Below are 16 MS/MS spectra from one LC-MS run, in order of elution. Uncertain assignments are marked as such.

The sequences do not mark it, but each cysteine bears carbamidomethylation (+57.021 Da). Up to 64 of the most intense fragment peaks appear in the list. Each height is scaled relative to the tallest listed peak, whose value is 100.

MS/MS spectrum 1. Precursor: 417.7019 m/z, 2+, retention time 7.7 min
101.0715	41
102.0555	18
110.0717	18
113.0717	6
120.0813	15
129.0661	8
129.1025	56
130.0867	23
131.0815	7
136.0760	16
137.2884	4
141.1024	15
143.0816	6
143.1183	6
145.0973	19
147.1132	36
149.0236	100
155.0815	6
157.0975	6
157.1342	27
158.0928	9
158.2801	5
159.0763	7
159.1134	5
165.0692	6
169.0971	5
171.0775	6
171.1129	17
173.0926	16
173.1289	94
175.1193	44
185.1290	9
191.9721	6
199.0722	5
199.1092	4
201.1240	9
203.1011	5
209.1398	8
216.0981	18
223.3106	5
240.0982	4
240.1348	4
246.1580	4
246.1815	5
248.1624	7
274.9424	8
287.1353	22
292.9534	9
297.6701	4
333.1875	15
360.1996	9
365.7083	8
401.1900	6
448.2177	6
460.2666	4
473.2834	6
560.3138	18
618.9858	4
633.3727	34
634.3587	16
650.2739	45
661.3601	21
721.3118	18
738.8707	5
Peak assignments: 175.1193 (y1); 246.1580 (y2); 333.1875 (y3); 448.2177 (y4); 650.2739 (y6); 721.3118 (y7); 185.1290 (b2); 158.0928 (y1-NH3); 216.0981 (y4-NH3++); 157.1342 (a2)
Ranked matches:
- LASDDSAR 95%
Modifications: none
Bond coverage: 6 of 7
Species: Chlorella vulgaris
Order taken from the database: S3-D4

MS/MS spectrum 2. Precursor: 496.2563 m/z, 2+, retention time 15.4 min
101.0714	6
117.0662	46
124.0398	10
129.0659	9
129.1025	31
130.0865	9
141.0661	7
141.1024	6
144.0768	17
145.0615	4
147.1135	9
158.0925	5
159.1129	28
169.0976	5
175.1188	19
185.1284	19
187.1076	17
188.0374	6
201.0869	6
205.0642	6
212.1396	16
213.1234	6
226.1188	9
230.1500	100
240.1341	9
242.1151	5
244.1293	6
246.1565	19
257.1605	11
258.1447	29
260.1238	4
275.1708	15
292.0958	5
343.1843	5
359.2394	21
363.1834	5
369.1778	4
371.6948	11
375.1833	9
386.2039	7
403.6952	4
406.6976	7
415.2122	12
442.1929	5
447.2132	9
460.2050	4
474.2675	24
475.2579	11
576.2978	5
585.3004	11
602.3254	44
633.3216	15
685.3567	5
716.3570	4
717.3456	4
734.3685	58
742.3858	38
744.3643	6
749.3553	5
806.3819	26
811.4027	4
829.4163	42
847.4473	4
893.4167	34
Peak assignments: 175.1188 (y1); 246.1565 (y2); 633.3216 (y5); 734.3685 (y6); 258.1447 (b3); 158.0925 (y1-NH3); 716.3570 (y6-H2O); 717.3456 (y6-NH3); 141.0661 (b2-H2O); 240.1341 (b3-H2O); 230.1500 (a3); 101.0714 (imm. Q)
Ranked matches:
- GTVTVCQAR 40%
- none of these 60%
Probably mixed in: VSGM[+15.9949]QDIAR (2+), giving 187.1076 (b2); 244.1293 (b3); 359.2394 (y3); 474.2675 (y4); 602.3254 (y5); 806.3819 (y7); 893.4167 (y8)

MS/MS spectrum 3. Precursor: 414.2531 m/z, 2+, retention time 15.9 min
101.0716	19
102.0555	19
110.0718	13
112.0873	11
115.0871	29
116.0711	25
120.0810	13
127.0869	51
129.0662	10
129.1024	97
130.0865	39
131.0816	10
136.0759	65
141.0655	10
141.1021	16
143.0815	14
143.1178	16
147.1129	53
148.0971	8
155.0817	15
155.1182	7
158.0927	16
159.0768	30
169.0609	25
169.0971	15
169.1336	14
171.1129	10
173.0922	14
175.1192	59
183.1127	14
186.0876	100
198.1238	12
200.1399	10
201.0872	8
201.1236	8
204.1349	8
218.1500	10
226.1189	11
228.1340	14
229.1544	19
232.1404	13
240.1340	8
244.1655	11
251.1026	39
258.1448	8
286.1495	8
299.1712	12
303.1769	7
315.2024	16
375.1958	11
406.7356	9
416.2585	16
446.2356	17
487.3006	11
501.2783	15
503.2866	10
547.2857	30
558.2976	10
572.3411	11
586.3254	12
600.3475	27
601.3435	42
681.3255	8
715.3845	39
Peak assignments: 147.1129 (y1); 218.1500 (y2); 315.2024 (y3); 572.3411 (y5); 143.0815 (b2); 129.1024 (y1-H2O); 130.0865 (y1-NH3); 200.1399 (y2-H2O); 201.1236 (y2-NH3); 115.0871 (a2); 102.0555 (imm. E)
Ranked matches:
- AALKEPAK 70%
- none of these 30%

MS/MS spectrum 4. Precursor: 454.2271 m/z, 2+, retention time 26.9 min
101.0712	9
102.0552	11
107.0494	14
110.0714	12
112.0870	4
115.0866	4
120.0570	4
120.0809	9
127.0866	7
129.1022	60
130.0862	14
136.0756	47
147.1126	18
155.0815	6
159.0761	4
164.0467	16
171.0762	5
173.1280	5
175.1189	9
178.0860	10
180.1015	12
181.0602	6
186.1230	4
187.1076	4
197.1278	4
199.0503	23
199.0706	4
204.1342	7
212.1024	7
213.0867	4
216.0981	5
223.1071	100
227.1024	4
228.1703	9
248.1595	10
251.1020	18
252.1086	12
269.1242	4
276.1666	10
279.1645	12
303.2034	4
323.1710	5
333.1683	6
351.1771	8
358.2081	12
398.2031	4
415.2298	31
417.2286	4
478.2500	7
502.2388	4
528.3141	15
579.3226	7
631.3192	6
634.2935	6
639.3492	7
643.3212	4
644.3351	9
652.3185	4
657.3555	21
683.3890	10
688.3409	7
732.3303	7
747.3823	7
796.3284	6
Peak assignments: 147.1126 (y1); 358.2081 (y3); 415.2298 (y4); 528.3141 (y5); 657.3555 (y6); 251.1020 (b2); 129.1022 (y1-H2O); 130.0862 (y1-NH3); 398.2031 (y4-NH3); 639.3492 (y6-H2O); 223.1071 (a2); 269.1242 (internal GPN); 102.0552 (imm. E); 136.0756 (imm. Y)
Ranked matches:
- SYEIGPNK 85%
- none of these 15%
Modifications: none
Bond coverage: 5 of 7
Species: Chlorella vulgaris
Order taken from the database: S1-Y2, P6-N7

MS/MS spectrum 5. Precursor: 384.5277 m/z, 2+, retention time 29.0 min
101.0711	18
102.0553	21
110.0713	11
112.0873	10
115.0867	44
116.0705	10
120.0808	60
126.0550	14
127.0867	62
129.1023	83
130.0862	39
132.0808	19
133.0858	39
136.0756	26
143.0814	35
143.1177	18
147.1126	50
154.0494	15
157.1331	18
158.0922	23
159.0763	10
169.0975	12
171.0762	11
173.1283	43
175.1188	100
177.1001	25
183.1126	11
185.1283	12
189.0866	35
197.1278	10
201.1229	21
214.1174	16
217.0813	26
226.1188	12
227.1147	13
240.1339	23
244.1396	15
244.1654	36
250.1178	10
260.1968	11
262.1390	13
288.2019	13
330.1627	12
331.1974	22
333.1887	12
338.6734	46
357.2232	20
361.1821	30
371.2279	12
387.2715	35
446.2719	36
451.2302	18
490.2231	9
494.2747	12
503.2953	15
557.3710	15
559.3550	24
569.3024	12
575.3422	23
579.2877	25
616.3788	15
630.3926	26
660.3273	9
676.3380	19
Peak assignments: no ion series assigned
Ranked matches: none found

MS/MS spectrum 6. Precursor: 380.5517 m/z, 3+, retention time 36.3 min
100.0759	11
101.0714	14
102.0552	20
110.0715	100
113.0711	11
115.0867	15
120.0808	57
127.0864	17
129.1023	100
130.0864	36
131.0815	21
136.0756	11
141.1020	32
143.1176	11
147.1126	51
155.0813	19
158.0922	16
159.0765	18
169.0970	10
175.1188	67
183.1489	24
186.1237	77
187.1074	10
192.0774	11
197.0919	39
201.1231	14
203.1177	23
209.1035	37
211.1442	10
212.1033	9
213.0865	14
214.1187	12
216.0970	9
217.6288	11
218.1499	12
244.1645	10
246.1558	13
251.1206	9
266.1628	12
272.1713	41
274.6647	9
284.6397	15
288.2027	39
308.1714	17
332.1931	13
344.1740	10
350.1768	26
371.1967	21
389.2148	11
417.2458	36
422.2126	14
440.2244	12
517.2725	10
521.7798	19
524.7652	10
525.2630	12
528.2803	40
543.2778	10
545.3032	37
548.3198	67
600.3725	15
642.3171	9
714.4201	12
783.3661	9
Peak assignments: 147.1126 (y1); 600.3725 (y5); 714.4201 (y6); 159.0765 (b2); 216.0970 (b3); 129.1023 (y1-H2O); 130.0864 (y1-NH3); 131.0815 (a2)
Ranked matches:
- ASGPINPDIKK 80%
- none of these 20%

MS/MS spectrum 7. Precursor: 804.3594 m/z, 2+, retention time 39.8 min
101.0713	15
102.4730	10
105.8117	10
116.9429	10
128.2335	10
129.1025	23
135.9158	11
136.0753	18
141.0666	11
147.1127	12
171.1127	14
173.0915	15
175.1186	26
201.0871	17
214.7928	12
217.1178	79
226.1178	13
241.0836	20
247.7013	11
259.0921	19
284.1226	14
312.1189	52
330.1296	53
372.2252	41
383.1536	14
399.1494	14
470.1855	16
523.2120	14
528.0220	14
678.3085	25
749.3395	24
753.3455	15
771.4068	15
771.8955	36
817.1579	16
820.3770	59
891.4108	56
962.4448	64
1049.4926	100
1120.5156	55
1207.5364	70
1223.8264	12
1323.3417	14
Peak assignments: 175.1186 (y1); 678.3085 (y6); 749.3395 (y7); 820.3770 (y8); 891.4108 (y9); 962.4448 (y10); 1049.4926 (y11); 1120.5156 (y12); 1207.5364 (y13); 259.0921 (b2); 330.1296 (b3); 241.0836 (b2-H2O); 312.1189 (b3-H2O); 383.1536 (b4-H2O); 470.1855 (b5-H2O); 173.0915 (internal EA-CO); 201.0871 (internal EA)
Ranked matches:
- EEAASASAAAAAEESSR 99%
Modifications: none
Bond coverage: 11 of 16
Species: Chlorella vulgaris
Order taken from the database: A12-S16

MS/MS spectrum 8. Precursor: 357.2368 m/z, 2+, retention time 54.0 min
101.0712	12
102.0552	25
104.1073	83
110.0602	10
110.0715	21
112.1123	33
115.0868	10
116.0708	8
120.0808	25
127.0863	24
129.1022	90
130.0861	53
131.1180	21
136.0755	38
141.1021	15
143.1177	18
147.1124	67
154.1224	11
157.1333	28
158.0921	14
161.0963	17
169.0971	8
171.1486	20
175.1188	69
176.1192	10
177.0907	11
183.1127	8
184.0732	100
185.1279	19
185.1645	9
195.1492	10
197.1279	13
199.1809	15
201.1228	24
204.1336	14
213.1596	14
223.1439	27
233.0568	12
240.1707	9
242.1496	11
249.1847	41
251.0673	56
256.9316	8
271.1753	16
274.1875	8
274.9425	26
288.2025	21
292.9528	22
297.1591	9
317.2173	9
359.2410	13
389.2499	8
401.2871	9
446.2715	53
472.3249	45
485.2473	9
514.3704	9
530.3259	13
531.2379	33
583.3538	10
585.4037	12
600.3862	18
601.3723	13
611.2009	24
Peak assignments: 175.1188 (y1); 288.2025 (y2); 401.2871 (y3); 472.3249 (y4); 585.4037 (y5); 242.1496 (b3); 158.0921 (y1-NH3); 271.1753 (y2-NH3); 101.0712 (a2)
Ranked matches:
- AGLALLR 60%
- AGIALLR 15%
- none of these 25%
These differ only by I and L, which have the same mass.

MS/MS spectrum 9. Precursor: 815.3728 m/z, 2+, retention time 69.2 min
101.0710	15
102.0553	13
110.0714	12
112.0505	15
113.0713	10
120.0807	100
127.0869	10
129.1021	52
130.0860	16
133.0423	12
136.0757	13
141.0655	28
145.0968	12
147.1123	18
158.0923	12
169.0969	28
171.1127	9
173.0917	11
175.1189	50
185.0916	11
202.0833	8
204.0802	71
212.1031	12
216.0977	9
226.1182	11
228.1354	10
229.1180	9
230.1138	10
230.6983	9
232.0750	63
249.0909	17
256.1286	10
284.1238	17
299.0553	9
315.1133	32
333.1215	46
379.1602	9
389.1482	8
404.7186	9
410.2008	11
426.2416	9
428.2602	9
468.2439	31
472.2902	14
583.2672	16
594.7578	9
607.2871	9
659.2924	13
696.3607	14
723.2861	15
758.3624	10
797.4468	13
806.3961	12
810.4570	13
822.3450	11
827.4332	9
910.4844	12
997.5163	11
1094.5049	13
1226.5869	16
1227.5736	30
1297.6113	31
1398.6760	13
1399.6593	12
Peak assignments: 147.1123 (y1); 468.2439 (y4); 583.2672 (y5); 696.3607 (y6); 910.4844 (y8); 997.5163 (y9); 1226.5869 (y11); 1297.6113 (y12); 1398.6760 (y13); 232.0750 (b2); 333.1215 (b3); 129.1021 (y1-H2O); 130.0860 (y1-NH3); 315.1133 (b3-H2O); 133.0423 (a1); 204.0802 (a2); 145.0968 (internal AT-CO); 173.0917 (internal AT); 202.0833 (internal NS); 229.1180 (internal ID); 120.0807 (imm. F)
Ranked matches:
- CATADNSTIIDSSFK 99%
Modifications: only the fixed ones
Bond coverage: 9 of 14
Species: Chlorella vulgaris
Order taken from the database: C1-A2, D5-N6, T8-I9, S12-F14

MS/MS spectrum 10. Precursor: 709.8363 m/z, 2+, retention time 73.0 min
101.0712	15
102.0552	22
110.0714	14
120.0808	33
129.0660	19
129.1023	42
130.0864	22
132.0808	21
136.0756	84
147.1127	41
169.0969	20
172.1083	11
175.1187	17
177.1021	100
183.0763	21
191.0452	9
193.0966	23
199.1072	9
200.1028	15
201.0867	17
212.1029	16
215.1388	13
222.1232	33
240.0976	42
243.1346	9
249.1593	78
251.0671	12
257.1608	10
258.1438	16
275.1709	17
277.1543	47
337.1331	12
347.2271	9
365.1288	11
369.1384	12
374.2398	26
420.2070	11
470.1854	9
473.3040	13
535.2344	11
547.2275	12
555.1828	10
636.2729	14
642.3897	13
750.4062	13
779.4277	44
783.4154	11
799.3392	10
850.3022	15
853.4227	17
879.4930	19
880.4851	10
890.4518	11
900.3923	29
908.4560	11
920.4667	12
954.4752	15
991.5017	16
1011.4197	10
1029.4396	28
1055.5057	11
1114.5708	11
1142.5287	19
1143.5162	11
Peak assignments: 147.1127 (y1); 420.2070 (y4); 535.2344 (y5); 636.2729 (y6); 799.3392 (y7); 900.3923 (y8); 1029.4396 (y9); 1142.5287 (y10); 277.1543 (b2); 129.1023 (y1-H2O); 130.0864 (y1-NH3); 1011.4197 (y9-H2O); 249.1593 (a2); 102.0552 (imm. E); 136.0756 (imm. Y)
Ranked matches:
- LYIETYTDDASK 99%
Modifications: none
Bond coverage: 8 of 11
Species: Chlorella vulgaris
Order taken from the database: L1-Y2, D9-S11

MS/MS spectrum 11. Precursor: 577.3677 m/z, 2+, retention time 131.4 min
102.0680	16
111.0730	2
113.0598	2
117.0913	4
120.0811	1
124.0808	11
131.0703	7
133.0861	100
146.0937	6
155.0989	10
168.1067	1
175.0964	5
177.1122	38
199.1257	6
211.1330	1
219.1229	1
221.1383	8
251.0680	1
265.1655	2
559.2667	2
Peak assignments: no ion series assigned
Ranked matches: no confident match

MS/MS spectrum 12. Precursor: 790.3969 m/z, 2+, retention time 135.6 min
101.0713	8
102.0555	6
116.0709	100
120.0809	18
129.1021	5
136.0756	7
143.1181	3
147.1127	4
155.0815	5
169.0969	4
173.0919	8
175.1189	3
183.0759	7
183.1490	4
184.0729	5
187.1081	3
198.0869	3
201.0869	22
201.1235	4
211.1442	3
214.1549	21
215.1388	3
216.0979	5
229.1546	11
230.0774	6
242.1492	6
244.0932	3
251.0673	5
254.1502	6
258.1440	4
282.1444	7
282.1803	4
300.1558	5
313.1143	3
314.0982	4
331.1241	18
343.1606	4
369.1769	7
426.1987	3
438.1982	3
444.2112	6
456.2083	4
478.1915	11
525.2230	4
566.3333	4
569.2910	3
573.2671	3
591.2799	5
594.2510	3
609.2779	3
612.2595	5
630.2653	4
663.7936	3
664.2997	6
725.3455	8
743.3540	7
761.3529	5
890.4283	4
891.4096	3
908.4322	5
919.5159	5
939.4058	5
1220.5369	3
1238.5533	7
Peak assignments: 116.0709 (y1); 229.1546 (y2); 201.0869 (b2); 300.1558 (b3); 908.4322 (b9); 1238.5533 (b12); 211.1442 (y2-H2O); 183.0759 (b2-H2O); 282.1444 (b3-H2O); 369.1769 (b4-H2O); 456.2083 (b5-H2O); 743.3540 (b8-H2O); 890.4283 (b9-H2O); 1220.5369 (b12-H2O); 102.0555 (a1); 173.0919 (a2); 169.0969 (internal VS-H2O); 187.1081 (internal VS); 198.0869 (internal TN-H2O); 201.1235 (internal SL); 216.0979 (internal TN); 230.0774 (internal ND); 258.1440 (internal AVS); 313.1143 (internal TND-H2O); 331.1241 (internal TND); 343.1606 (internal NDL); 444.2112 (internal TNDL); 478.1915 (internal FTND); 120.0809 (imm. F)
Ranked matches:
- EAVSSSSLFTNDLLP 98%
Modifications: none
Bond coverage: 6 of 14
Species: Chlorella vulgaris
Order taken from the database: E1-A2, S4-F9, T10-D12

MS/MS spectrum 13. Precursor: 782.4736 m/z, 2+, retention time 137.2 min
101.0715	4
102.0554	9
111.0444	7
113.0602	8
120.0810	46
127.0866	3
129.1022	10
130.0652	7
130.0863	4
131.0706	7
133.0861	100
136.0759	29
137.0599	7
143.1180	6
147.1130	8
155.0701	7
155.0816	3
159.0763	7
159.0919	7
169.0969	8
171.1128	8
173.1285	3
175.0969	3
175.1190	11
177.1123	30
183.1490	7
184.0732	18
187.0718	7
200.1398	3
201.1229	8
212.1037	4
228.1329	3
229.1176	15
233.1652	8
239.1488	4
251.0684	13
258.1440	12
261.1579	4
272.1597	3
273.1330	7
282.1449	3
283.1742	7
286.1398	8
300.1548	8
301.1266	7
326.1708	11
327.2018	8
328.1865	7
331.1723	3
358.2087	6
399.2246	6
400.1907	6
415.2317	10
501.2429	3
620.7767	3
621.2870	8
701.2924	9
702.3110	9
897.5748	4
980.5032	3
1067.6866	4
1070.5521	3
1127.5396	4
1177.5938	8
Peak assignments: no ion series assigned
Ranked matches: unassigned

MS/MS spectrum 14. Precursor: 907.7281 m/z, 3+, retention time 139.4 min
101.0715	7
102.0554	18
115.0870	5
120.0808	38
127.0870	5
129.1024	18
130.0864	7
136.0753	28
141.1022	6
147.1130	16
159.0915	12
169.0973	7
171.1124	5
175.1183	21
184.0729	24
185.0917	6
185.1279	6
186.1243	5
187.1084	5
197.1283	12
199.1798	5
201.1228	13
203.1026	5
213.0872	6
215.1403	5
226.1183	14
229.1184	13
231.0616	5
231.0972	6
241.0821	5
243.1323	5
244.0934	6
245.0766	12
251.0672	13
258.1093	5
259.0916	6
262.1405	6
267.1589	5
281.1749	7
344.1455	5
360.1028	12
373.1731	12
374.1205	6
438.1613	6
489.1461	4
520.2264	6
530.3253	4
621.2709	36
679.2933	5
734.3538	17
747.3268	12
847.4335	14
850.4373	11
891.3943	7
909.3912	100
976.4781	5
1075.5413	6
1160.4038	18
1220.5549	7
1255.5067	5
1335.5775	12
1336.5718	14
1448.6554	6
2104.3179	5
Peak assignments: 147.1130 (y1); 262.1405 (y2); 520.2264 (y4); 621.2709 (y5); 734.3538 (y6); 847.4335 (y7); 976.4781 (y8); 1220.5549 (y10); 1335.5775 (y11); 1448.6554 (y12); 185.1279 (b2); 1160.4038 (b11); 129.1024 (y1-H2O); 130.0864 (y1-NH3); 373.1731 (y3-H2O); 1255.5067 (b12-H2O); 258.1093 (internal AAD); 344.1455 (internal LDD); 360.1028 (internal DDE); 374.1205 (internal DEE); 489.1461 (internal DDEE); 102.0554 (imm. E); 1336.5718 (y11 isotope)
Ranked matches:
- LAADDEEGDDELLDDEELLTEEDK 99%
Modifications: none
Bond coverage: 12 of 23
Species: Chlorella vulgaris
Order taken from the database: L1-A2, A3-E11, D15-E16

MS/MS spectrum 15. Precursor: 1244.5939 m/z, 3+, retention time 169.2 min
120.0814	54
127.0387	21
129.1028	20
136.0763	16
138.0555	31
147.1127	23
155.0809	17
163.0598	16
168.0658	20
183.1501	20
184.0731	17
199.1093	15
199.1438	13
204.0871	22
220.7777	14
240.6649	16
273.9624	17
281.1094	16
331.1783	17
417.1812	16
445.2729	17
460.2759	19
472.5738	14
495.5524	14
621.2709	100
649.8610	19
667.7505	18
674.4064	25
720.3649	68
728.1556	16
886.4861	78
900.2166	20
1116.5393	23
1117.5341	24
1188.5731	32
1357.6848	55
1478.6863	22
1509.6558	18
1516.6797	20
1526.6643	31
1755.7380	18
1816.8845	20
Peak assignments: no ion series assigned
Ranked matches: no peptide assigned

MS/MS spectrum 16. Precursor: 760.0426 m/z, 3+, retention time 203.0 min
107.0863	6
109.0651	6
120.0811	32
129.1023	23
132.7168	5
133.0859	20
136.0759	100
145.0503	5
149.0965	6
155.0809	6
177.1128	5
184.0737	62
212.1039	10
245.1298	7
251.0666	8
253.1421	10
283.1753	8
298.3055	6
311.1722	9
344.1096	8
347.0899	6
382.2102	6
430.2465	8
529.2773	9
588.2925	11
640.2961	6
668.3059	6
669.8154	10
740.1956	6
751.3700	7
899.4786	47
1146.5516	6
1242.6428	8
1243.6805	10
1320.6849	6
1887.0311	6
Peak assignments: no ion series assigned
Ranked matches: not identified

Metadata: In terms of species, the sample is from Chlorella vulgaris. Conditions of this sample: material: whole cells; treatment: spark discharge; extract: pellet; time: directly processed. The protease here was trypsin. The mass spectrometer used was Q Exactive, with HCD as the fragmentation method.